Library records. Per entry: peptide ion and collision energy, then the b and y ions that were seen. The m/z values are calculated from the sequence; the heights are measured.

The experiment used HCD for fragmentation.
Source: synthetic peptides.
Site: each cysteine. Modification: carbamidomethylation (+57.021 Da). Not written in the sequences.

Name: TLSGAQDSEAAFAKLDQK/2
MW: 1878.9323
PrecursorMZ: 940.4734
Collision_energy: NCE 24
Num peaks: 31
147.113 2 y1
215.139 6 b2
275.171 83 y2
390.198 17 y3
430.230 9 b5
503.282 19 y4
558.288 3 b6
631.377 17 y5
673.315 17 b7
702.414 20 y6
725.862 7 y13^2
760.347 2 b8
761.381 11 y14^2
789.892 24 y15^2
833.408 100 y16^2
849.483 19 y7
867.421 9 b17^2
889.390 7 b9
889.950 6 y17^2
920.520 18 y8
960.427 6 b10
991.557 19 y9
1031.464 5 b11
1120.600 2 y10
1178.532 6 b12
1207.632 26 y11
1249.570 5 b13
1322.659 18 y12
1450.717 10 y13
1490.749 3 b15
1605.776 30 b16

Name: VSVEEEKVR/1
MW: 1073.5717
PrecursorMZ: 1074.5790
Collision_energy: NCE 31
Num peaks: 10
175.119 100 y1
274.187 16 y2
402.282 73 y3
415.219 14 b4
531.325 80 y4
544.261 14 b5
660.367 87 y5
673.304 15 b6
801.399 22 b7
900.467 87 b8

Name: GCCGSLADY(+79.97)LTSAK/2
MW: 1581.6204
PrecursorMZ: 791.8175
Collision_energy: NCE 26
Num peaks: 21
147.113 7 y1
218.059 23 b2
218.150 4 y2
305.182 18 y3
378.090 18 b3
406.230 16 y4
435.112 3 b4
519.314 8 y5
522.144 10 b5
635.228 14 b6
683.291 57 y12^2
706.265 6 b7
762.343 15 y6
763.307 9 y13^2
877.370 40 y7
948.407 100 y8
1061.491 38 y9
1148.523 27 y10
1177.405 3 b10
1205.545 56 y11
1365.576 17 y12

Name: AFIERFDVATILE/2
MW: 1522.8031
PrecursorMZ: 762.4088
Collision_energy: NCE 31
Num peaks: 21
148.060 25 y1
219.113 14 b2
261.145 100 y2
332.197 4 b3
374.229 5 y3
440.222 5 b7^2
489.756 13 b8^2
525.274 9 b9^2
546.313 2 y5
575.798 17 b10^2
617.341 5 b5
764.409 2 b6
879.436 32 b7
907.477 2 y8
978.504 30 b8
1049.542 37 b9
1150.589 77 b10
1192.621 4 y10
1263.673 70 b11
1305.705 3 y11
1376.757 3 b12

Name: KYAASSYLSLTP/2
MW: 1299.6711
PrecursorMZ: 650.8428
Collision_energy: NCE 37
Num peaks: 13
116.071 100 y1
217.118 34 y2
292.166 3 b2
363.203 5 b3
434.240 5 b4
486.245 5 b9^2
521.272 5 b5
593.311 6 b11^2
608.304 12 b6
771.367 21 b7
884.451 11 b8
971.483 15 b9
1084.567 4 b10

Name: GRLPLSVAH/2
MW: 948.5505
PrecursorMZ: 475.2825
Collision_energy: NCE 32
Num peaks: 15
156.077 100 y1
214.130 4 b2
227.114 28 y2
312.179 2 y6^2
312.695 2 b6^2
326.182 2 y3
327.214 3 b3
362.229 1 b7^2
413.214 2 y4
537.351 3 b5
623.351 3 y6
624.383 13 b6
723.451 17 b7
736.435 1 y7
794.488 34 b8

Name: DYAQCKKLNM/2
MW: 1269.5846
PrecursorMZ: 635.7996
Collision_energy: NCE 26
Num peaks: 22
150.058 7 y1
264.101 39 y2
279.098 61 b2
350.135 28 b3
377.185 8 y3
397.207 2 y6^2
447.711 2 b7^2
461.236 18 y7^2
478.193 9 b4
496.754 90 y8^2
504.253 15 b8^2
505.280 14 y4
561.274 44 b9^2
578.286 100 y9^2
633.375 15 y5
638.224 7 b5
766.319 2 b6
793.406 28 y6
894.414 12 b7
921.464 13 y7
992.502 16 y8
1007.498 22 b8

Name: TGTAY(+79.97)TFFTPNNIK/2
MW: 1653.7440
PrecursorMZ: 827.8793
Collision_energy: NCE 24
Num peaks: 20
147.113 11 y1
260.124 12 b3
260.197 2 y2
331.161 5 b4
574.191 23 b5
585.336 100 y5
675.239 8 b6
686.383 77 y6
698.321 15 y11^2
748.845 21 y12^2
822.307 14 b7
833.452 47 y7
969.375 22 b8
980.520 35 y8
1070.423 21 b9
1081.568 54 y9
1281.519 2 b11
1324.597 35 y10
1395.634 17 y11
1508.646 7 b13

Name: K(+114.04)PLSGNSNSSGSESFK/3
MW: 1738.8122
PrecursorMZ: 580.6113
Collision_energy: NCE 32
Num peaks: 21
147.113 13 y1
294.181 13 y2
340.198 12 b2
356.193 2 b6^2
371.174 2 y7^2
381.213 23 y3
399.709 8 b7^2
453.282 28 b3
456.730 3 b8^2
500.246 7 b9^2
510.256 10 y4
540.314 13 b4
597.288 17 y5
654.309 100 y6
711.378 35 b6
741.341 73 y7
798.410 21 b7
828.373 68 y8
912.453 11 b8
942.416 13 y9
1029.448 4 y10

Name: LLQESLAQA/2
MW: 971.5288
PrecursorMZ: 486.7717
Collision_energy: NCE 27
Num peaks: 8
218.114 59 y2
227.175 49 b2
289.151 18 y3
355.234 29 b3
484.277 24 b4
571.309 43 b5
684.393 100 b6
755.430 64 b7